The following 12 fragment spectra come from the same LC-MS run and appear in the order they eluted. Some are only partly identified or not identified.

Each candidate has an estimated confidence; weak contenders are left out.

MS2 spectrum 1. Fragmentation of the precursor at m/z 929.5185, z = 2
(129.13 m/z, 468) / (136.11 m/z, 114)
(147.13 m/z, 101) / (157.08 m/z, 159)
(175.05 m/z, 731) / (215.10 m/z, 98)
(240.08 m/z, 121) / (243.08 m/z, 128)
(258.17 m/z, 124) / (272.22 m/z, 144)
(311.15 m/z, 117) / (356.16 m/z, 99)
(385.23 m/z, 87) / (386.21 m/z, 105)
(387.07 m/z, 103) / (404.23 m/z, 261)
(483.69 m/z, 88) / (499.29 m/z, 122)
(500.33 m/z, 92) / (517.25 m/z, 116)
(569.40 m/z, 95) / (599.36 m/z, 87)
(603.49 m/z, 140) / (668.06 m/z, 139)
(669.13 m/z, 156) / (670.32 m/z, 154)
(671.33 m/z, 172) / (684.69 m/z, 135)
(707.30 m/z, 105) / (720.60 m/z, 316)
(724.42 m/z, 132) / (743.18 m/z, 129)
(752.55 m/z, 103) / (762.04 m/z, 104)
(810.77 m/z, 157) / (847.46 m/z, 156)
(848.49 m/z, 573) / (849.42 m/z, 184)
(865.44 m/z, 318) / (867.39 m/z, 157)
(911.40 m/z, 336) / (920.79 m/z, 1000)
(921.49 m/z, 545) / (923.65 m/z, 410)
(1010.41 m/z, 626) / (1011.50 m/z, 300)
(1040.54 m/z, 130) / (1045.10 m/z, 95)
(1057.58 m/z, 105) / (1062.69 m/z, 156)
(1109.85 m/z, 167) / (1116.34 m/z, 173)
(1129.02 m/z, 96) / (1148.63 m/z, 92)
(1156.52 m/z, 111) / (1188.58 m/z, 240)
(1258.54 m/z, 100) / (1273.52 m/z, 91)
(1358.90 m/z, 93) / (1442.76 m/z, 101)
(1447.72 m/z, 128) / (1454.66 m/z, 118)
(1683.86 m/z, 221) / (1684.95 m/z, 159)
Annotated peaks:
- precursor-H2O^2+, 920.79
- y1, 175.05
- b9, 1010.41
- y7, 848.49
- precursor-NH3^2+, 921.49
- a1, 129.13
- b9 isotope, 1011.50
- y10, 1188.58
- b15, 1683.86
- y7 isotope, 849.42
- b15 isotope, 1684.95
- y1-H2O, 157.08
- a8, 867.39
- b6, 670.32
- b13, 1442.76
- b3, 356.16
Match: RQAVTNPQN[+0.9840]TLFAIKR (unlikely, 25%)

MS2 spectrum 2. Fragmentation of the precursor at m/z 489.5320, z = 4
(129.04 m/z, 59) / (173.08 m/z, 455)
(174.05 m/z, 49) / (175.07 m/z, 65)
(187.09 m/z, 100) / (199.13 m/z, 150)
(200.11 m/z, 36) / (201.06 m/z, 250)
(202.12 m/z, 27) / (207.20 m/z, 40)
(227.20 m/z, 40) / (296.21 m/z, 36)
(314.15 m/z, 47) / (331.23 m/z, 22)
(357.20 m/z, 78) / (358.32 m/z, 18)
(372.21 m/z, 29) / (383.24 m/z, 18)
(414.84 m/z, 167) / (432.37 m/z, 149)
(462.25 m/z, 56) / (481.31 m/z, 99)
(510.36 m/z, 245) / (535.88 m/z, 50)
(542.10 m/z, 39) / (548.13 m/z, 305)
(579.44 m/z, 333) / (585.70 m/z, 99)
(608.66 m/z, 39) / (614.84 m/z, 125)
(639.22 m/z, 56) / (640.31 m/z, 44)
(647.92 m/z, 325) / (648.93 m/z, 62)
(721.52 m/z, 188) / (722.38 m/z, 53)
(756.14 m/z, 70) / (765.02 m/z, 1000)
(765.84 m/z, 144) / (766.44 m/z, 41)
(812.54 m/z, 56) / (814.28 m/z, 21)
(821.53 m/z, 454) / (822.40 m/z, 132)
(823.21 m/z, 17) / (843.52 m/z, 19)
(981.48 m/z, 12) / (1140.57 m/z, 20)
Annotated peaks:
- y12^2+, 765.02
- a2, 173.08
- y13^2+, 821.53
- y9^2+, 579.44
- y10^2+, 647.92
- y13^3+, 548.13
- b2, 201.06
- y12^3+, 510.36
- y11^2+, 721.52
- y6^2+, 414.84
- y10^3+, 432.37
- y15^3+, 614.84
- y11^3+, 481.31
- y14^3+, 585.70
- y5^2+, 357.20
- y1, 175.07
- y13-H2O^2+, 812.54
- y8^2+, 535.88
- b3, 314.15
- b3-H2O, 296.21
Match: LSIISFHSLEDRIVK[+42.0106]R (probable, 85%)
Theoretical neutral mass: 1954.1000 Da
Backbone bonds with an ion: 11 of 15

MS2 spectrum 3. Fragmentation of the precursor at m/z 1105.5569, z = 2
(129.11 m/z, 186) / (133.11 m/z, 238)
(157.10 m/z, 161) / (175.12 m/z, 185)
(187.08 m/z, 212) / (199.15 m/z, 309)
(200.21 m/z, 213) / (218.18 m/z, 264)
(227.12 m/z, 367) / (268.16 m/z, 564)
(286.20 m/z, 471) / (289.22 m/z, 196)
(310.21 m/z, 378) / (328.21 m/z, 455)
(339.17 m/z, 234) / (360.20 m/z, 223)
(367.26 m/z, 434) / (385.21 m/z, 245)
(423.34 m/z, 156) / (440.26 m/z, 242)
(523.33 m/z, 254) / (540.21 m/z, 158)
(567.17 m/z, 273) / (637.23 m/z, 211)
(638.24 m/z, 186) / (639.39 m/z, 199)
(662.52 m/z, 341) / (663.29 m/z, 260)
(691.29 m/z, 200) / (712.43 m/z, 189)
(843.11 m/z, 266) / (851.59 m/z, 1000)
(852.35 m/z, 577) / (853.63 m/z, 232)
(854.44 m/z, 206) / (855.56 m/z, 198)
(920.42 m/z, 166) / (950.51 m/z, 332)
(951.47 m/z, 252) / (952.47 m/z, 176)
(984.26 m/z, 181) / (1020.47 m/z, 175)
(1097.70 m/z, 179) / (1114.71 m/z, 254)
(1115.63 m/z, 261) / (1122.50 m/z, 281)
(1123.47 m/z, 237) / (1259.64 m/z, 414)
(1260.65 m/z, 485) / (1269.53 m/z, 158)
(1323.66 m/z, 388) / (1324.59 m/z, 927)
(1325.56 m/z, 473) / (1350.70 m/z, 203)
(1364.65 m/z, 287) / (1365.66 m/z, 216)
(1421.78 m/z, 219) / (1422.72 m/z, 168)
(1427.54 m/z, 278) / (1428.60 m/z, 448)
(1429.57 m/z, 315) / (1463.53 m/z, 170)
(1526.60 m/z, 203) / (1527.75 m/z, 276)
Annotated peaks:
- b13, 1260.65
- b3, 328.21
- b3-H2O, 310.21
- b2, 227.12
- y10, 950.51
- a2, 199.15
- y12, 1122.50
- y15, 1427.54
- y2, 218.18
- y5, 523.33
- y10 isotope, 951.47
- y12 isotope, 1123.47
- y4, 360.20
- y6, 637.23
- y16, 1526.60
- y7-NH3, 691.29
- y3, 289.22
- y1-H2O, 129.11
- y13, 1269.53
- b4-H2O, 423.34
Match: IITIGSVVGTM[+15.9949]GN[+0.9840]GGQANYAAAK (likely, 80%) / IITIGSVVGTM[+15.9949]GNGGQAN[+0.9840]YAAAK (unlikely, 10%) / IITIGSVVGTM[+15.9949]GNGGQ[+0.9840]ANYAAAK (unlikely, 5%)
Too few site-determining ions to place the modification firmly.

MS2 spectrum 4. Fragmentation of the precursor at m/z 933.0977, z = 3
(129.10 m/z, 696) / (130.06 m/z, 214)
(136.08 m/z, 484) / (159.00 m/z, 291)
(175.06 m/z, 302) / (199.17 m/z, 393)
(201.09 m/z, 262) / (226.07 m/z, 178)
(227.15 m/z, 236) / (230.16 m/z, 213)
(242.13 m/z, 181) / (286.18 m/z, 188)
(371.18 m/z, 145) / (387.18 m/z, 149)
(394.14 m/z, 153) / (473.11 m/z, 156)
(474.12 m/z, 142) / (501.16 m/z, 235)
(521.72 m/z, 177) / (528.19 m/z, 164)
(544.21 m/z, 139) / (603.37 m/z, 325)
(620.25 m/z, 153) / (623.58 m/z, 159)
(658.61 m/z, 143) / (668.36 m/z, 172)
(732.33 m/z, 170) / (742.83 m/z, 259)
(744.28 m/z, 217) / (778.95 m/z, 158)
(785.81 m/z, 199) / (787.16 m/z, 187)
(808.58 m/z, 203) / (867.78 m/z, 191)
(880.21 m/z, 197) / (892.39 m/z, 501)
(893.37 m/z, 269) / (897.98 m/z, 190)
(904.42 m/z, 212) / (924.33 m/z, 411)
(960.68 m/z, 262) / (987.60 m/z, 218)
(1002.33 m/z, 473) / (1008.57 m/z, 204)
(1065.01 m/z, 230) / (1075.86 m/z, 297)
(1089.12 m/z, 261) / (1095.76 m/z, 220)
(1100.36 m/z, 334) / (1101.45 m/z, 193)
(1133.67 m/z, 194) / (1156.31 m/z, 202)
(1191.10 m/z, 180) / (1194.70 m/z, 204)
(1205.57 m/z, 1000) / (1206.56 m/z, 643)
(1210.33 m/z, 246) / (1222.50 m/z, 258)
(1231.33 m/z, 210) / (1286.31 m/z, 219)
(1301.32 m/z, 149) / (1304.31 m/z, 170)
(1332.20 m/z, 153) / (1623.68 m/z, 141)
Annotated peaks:
- y11, 1205.57
- y11 isotope, 1206.56
- y8, 892.39
- imm Y, 136.08
- b19^2+, 1002.33
- b11, 1100.36
- y11^2+, 603.37
- y1, 175.06
- y8 isotope, 893.37
- b10^2+, 501.16
- b12, 1231.33
- b11 isotope, 1101.45
- b5, 528.19
Match: GHAYVADN[+0.9840]GDVMFDVPTDPTYGVLSR (likely, 80%)

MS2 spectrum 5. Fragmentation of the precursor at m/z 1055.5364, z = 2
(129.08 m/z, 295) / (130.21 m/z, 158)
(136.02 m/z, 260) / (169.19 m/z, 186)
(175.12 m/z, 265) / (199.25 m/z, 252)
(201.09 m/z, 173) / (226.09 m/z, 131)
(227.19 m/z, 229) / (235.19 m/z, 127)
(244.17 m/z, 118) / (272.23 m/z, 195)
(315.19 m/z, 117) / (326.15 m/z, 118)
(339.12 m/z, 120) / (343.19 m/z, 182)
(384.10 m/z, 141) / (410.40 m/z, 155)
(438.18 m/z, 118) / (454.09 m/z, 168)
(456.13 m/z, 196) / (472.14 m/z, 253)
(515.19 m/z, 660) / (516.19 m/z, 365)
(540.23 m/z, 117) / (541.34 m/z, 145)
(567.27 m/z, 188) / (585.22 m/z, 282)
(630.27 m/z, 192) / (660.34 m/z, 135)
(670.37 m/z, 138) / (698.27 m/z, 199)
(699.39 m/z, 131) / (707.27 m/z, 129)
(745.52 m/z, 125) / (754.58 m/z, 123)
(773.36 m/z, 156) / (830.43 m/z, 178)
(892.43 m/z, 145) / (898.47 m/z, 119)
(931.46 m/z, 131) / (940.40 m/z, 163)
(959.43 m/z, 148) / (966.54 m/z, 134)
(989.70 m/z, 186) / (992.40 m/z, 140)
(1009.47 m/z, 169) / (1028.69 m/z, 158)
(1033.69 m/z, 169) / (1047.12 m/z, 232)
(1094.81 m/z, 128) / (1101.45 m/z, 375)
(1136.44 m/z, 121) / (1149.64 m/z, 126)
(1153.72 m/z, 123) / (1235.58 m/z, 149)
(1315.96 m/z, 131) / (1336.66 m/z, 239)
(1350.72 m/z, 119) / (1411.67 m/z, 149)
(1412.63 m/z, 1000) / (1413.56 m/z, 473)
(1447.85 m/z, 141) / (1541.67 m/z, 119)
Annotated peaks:
- y13, 1412.63
- y4, 515.19
- y13 isotope, 1413.56
- y10, 1101.45
- y1, 175.12
- a2, 199.25
- b2, 227.19
- b7, 698.27
- b5, 456.13
- y5, 630.27
- y7, 830.43
- b10, 1009.47
- a6, 541.34
- a7, 670.37
- y14, 1541.67
- b5-H2O, 438.18
Match: ILGGDLEPTLGN[+0.9840]VSLDPNER (probable, 90%)
Theoretical neutral mass: 2109.0590 Da
Backbone bonds with an ion: 9 of 19

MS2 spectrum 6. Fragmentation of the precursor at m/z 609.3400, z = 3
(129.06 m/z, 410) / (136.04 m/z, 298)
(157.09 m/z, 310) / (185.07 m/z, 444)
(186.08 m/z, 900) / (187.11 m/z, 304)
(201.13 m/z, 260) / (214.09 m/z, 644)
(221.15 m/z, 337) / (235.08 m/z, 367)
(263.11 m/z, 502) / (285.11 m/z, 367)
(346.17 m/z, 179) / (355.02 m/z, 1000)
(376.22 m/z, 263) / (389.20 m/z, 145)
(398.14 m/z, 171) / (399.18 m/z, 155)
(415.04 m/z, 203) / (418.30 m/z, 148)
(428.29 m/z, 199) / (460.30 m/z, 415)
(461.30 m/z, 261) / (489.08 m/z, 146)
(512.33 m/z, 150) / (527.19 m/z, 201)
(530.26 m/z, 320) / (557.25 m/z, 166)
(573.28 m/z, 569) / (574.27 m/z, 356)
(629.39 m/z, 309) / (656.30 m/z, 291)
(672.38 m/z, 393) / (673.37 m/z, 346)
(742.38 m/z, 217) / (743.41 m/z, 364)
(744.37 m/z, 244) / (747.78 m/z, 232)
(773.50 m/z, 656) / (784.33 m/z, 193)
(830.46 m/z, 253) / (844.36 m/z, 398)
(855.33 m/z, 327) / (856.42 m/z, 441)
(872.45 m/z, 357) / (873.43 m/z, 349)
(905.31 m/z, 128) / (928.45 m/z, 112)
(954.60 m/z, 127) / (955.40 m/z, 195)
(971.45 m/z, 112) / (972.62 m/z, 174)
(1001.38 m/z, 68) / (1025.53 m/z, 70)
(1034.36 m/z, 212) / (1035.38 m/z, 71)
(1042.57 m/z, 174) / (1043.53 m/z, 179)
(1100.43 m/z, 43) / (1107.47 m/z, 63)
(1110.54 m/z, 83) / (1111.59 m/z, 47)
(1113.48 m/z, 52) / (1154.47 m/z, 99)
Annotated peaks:
- a2, 186.08
- b2, 214.09
- y5, 573.28
- y16^2+, 856.42
- y4, 460.30
- y1-H2O, 129.06
- y6, 672.38
- b3, 285.11
- y7, 743.41
- y8, 872.45
- b8, 855.33
- b6, 656.30
- y2-NH3, 201.13
- b5, 527.19
- b7, 784.33
- y10, 1042.57
- b4, 398.14
- y3, 389.20
- y9, 971.45
- b11, 1154.47
- y10-NH3, 1025.53
Match: NVALEEQAVEAVLAK[+43.0058]AK (probable, 90%)
Theoretical neutral mass: 1824.9945 Da
Backbone bonds with an ion: 14 of 16

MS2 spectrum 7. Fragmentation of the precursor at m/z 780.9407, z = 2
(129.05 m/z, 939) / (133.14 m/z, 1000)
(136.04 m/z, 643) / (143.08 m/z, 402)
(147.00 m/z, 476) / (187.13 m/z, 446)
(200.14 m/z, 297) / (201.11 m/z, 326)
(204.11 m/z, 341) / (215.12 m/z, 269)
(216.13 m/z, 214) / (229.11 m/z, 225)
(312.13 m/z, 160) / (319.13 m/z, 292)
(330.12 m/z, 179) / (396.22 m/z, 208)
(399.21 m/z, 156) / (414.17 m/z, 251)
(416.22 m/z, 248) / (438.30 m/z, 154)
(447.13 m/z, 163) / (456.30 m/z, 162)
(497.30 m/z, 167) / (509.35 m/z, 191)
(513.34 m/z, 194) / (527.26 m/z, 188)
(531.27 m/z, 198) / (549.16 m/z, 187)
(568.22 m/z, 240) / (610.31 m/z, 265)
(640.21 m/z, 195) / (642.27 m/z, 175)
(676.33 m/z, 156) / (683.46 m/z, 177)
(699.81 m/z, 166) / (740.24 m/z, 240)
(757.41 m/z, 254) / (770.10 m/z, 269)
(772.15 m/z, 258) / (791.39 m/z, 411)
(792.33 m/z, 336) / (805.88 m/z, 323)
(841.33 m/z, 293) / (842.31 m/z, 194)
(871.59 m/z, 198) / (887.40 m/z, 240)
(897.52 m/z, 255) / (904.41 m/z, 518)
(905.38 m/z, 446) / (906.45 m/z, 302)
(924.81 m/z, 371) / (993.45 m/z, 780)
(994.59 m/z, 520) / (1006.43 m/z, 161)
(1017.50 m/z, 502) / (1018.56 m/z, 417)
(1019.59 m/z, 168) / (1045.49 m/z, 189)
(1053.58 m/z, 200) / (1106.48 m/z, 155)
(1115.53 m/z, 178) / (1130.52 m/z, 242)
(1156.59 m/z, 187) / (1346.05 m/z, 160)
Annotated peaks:
- y7, 904.41
- y8, 1017.50
- y6, 791.39
- precursor-H2O^2+, 772.15
- b4-NH3, 414.17
- y3, 416.22
- y9, 1130.52
- y7-NH3, 887.40
- y6^2+, 396.22
- y4, 531.27
- b6-NH3, 640.21
- y4-H2O, 513.34
- y8^2+, 509.35
- b5-NH3, 527.26
- b3, 330.12
- b3-H2O, 312.13
- y3-NH3, 399.21
Match: QSNTLLIFIN[+0.9840]QIR (confident, 98%)
Theoretical neutral mass: 1559.8671 Da
Backbone bonds with an ion: 7 of 12

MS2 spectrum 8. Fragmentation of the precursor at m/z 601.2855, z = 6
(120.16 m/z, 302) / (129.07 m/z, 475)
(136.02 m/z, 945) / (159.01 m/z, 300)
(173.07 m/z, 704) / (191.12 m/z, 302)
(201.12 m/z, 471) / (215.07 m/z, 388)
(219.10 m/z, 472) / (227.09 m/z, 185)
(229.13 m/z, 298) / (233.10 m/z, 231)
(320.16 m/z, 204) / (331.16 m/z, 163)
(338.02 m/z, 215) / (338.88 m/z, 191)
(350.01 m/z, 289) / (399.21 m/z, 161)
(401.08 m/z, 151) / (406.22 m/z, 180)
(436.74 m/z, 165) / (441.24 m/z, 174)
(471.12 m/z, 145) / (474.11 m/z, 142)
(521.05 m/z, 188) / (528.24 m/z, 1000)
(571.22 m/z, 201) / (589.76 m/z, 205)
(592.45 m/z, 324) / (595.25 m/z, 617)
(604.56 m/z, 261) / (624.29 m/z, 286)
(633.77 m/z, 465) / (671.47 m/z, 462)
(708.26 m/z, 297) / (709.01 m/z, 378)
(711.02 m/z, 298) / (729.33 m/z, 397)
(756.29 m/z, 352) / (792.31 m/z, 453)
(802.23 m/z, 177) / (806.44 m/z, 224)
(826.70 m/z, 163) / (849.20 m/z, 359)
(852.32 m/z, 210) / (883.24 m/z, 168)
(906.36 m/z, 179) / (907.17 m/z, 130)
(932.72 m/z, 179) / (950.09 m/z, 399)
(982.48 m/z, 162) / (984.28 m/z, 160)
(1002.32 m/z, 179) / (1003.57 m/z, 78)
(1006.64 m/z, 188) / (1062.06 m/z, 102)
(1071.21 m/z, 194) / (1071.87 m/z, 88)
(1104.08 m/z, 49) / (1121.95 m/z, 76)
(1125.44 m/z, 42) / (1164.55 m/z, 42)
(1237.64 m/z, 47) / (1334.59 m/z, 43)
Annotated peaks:
- imm Y, 136.02
- y15^3+, 633.77
- y16^3+, 671.47
- y12^2+, 792.31
- y15^2+ or y23^3+, 950.09
- y13^2+, 849.20
- imm F, 120.16
- imm W, 159.01
- y11^2+, 711.02
- b2, 350.01
- b6, 852.32
- y17^2+, 1071.21
- y16^2+, 1006.64
- y8^2+, 521.05
- y14^2+, 906.36
- y2, 331.16
- y17-H2O^2+, 1062.06
- a10, 1334.59
Match: YWFEEPYEAFVELSDLYDKHIHDQSERR picked at isotope +1 (probable, 90%)
Theoretical neutral mass: 3600.6586 Da
Backbone bonds with an ion: 11 of 27

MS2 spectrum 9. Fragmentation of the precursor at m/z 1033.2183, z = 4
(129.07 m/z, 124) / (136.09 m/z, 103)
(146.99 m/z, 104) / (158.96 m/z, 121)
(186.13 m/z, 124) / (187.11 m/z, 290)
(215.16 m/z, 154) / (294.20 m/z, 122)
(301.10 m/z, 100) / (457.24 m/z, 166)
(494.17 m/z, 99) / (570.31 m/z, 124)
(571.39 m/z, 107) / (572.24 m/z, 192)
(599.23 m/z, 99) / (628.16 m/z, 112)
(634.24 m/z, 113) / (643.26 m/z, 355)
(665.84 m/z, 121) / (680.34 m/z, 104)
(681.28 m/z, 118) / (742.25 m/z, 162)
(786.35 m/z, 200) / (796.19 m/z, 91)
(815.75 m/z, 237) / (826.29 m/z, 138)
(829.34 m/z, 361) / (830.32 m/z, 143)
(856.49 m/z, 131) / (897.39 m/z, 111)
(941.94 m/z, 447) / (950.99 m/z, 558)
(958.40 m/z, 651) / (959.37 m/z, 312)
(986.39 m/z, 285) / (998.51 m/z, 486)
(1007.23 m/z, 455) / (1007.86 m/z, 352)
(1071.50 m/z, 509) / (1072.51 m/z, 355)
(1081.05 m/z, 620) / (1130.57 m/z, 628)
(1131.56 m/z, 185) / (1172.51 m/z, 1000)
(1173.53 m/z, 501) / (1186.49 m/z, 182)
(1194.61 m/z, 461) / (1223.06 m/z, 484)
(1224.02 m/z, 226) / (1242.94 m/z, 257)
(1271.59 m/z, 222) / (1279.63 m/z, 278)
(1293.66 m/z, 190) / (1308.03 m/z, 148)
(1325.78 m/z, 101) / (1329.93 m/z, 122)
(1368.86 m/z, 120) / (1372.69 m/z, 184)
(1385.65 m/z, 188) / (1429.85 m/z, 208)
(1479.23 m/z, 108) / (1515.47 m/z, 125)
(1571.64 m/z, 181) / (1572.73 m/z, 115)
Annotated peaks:
- y10, 1172.51
- y8, 958.40
- b20^2+, 1130.57
- b19^2+, 1081.05
- b17^2+, 950.99
- y9, 1071.50
- y10 isotope, 1173.53
- b18-H2O^2+, 998.51
- y22^2+ or b22^2+, 1223.06
- b21^2+, 1194.61
- b18^2+, 1007.23
- y7, 829.34
- y9 isotope, 1072.51
- y5, 643.26
- y8 isotope, 959.37
- b23^2+ or b35^3+, 1279.63
- b22^3+, 815.75
- y11, 1271.59
- b14^2+, 786.35
- y4, 572.24
- b25^2+, 1372.69
- b14, 1571.64
- y3, 457.24
- y6, 742.25
- b24^2+, 1308.03
- y7 isotope, 830.32
- y1-H2O, 129.07
- y2, 294.20
- b6, 681.28
- y14, 1572.73
- b11^2+, 628.16
- y1, 146.99
- imm Y, 136.09
- b3, 301.10
- b7, 796.19
Match: DQGSRHDSEQDNSDNNTIFVQGLGEN[+0.9840]VTIESVADYFK (likely, 70%) / DQGSRHDSEQDNSDNNTIFVQGLGENVTIESVADYFK picked at isotope +1 (unlikely, 15%)
A deamidated peptide is hard to tell from a heavier isotope of the unmodified one.

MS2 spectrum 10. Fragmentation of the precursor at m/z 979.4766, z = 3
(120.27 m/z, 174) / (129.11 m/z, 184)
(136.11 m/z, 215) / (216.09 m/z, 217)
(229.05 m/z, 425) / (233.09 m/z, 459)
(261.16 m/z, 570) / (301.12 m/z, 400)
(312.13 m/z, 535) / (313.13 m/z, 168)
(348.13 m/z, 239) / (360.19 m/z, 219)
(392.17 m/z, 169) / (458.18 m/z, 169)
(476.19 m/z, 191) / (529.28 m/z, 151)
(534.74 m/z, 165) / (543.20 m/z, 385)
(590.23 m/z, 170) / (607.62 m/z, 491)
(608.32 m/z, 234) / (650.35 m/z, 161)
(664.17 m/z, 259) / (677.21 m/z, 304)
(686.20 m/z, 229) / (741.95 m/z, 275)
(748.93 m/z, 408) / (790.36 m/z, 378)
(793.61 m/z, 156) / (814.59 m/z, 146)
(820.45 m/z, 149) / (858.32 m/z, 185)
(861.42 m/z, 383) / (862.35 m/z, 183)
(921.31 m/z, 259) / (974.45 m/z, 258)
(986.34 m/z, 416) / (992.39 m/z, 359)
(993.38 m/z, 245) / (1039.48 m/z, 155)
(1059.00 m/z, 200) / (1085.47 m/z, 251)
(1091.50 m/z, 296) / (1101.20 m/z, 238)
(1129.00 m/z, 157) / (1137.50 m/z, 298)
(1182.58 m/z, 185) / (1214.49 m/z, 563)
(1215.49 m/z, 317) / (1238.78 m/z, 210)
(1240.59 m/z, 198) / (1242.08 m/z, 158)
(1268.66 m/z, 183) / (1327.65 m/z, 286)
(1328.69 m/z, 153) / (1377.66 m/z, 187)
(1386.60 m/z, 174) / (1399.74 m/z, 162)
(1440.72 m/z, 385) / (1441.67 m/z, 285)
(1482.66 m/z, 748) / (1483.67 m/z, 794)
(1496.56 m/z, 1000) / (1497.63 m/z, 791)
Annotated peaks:
- y12, 1496.56
- y12 isotope, 1497.63
- b11, 1214.49
- y2, 312.13
- b11^2+, 607.62
- b9, 986.34
- y12^2+, 748.93
- b10^2+, 543.20
- b13, 1440.72
- y7, 861.42
- y6, 790.36
- b11 isotope, 1215.49
- y5, 677.21
- y9, 1137.50
- b12, 1327.65
- b13 isotope, 1441.67
- b12^2+, 664.17
- y8, 974.45
- b10, 1085.47
- b6, 686.20
- imm Y, 136.11
- b8, 858.32
- y7 isotope, 862.35
- y10, 1268.66
- y4, 590.23
- y11, 1399.74
- b12 isotope, 1328.69
Match: DRPM[+15.9949]AVN[+0.9840]GQVEILPMMYLALSYDHR (probable, 90%)
Theoretical neutral mass: 2935.4031 Da
Backbone bonds with an ion: 16 of 24

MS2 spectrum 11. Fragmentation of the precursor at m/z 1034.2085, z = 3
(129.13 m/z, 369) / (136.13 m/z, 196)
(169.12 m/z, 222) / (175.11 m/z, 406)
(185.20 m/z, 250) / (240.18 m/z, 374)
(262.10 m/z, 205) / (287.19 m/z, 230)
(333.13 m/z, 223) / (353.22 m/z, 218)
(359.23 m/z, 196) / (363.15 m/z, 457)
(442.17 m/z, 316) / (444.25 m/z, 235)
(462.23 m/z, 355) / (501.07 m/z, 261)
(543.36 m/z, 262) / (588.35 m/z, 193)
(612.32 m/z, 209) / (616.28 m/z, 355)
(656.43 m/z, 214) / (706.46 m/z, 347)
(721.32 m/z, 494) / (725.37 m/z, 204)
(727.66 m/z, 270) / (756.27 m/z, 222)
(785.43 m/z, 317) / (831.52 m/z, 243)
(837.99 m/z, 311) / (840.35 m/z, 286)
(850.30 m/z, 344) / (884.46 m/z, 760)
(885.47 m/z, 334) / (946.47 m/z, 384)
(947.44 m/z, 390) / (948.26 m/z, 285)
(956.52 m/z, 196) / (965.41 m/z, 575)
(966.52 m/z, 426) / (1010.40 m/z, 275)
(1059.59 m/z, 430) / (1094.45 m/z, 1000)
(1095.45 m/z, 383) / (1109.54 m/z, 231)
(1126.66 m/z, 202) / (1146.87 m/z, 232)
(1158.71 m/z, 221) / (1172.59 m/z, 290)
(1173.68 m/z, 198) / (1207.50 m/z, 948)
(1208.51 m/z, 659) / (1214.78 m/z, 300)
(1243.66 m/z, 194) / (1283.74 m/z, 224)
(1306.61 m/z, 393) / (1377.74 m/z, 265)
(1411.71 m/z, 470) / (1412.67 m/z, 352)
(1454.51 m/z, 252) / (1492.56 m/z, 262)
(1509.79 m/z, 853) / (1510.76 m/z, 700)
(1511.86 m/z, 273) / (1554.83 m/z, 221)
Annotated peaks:
- y10, 1094.45
- y11, 1207.50
- b8, 884.46
- y11 isotope, 1208.51
- y9, 965.41
- y7, 721.32
- y3, 363.15
- b21-H2O^2+, 1059.59
- y9 isotope, 966.52
- y1, 175.11
- y12, 1306.61
- b19^2+, 947.44
- y10 isotope, 1095.45
- y4, 462.23
- y8, 850.30
- b8 isotope, 885.47
- b7, 785.43
- y13, 1377.74
- b5, 543.36
- y14, 1492.56
- b4, 444.25
- y22^2+, 1109.54
- y6^2+, 333.13
- y23^2+, 1158.71
- b6, 656.43
- y2, 262.10
Match: TDKVVLEVPASADGILDAVLEDEGTTVTSR (probable, 90%)
Theoretical neutral mass: 3099.5823 Da
Backbone bonds with an ion: 18 of 29

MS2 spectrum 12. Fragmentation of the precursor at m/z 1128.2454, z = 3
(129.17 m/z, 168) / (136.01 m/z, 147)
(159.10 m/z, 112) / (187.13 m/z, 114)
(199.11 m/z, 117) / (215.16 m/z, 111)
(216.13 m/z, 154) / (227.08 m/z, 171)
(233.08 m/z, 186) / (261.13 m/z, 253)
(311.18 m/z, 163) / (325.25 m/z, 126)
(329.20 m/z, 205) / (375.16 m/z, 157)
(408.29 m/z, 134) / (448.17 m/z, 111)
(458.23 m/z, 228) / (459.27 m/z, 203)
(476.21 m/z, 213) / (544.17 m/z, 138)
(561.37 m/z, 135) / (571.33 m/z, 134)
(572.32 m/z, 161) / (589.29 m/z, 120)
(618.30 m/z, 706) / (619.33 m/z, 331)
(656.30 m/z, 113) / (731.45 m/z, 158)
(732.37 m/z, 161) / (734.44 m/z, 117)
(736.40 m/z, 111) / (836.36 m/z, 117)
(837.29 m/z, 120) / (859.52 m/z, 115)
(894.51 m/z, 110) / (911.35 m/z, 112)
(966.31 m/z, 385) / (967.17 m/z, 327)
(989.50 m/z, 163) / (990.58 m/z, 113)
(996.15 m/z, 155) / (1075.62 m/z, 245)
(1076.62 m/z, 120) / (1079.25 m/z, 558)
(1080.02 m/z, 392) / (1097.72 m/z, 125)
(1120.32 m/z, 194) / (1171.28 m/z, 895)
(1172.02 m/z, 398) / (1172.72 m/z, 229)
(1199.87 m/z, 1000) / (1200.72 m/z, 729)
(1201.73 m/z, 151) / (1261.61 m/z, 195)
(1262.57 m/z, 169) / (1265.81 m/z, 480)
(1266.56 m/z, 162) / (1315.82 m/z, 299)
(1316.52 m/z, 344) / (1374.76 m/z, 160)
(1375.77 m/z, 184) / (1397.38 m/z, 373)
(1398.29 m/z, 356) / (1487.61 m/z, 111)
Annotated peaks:
- y21^2+, 1199.87
- y20^2+, 1171.28
- y5, 618.30
- y18^2+, 1079.25
- y16^2+, 966.31
- y24^2+, 1397.38
- y5 isotope, 619.33
- y23^2+, 1315.82
- b2, 261.13
- y9, 1075.62
- b4-H2O, 458.23
- b4, 476.21
- y10, 1261.61
- a2, 233.08
- y10 isotope, 1262.57
- b5-NH3, 572.32
- y11, 1374.76
- y6, 731.45
- b3, 375.16
- imm Y, 136.01
- y3, 408.29
- b5-H2O, 571.33
- y9 isotope, 1076.62
- b5, 589.29
- b7-NH3, 836.36
- b6-H2O, 734.44
- y7, 859.52
- imm W, 159.10
- b26^2+, 1487.61
- a4, 448.17
Match: FLNTLYTMGPSPEPNMTILWSEKLPLNFK picked at isotope +1 (possible, 60%) / FLNTLYTMGPSPEPN[+0.9840]MTILWSEKLPLNFK (unlikely, 20%)
A deamidated peptide is hard to tell from a heavier isotope of the unmodified one.

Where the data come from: The protease used was trypsin. Tandem mass spectra were obtained on Orbitrap Fusion by means of HCD fragmentation. Low-resolution MS/MS; allow 0.5 m/z on fragment masses.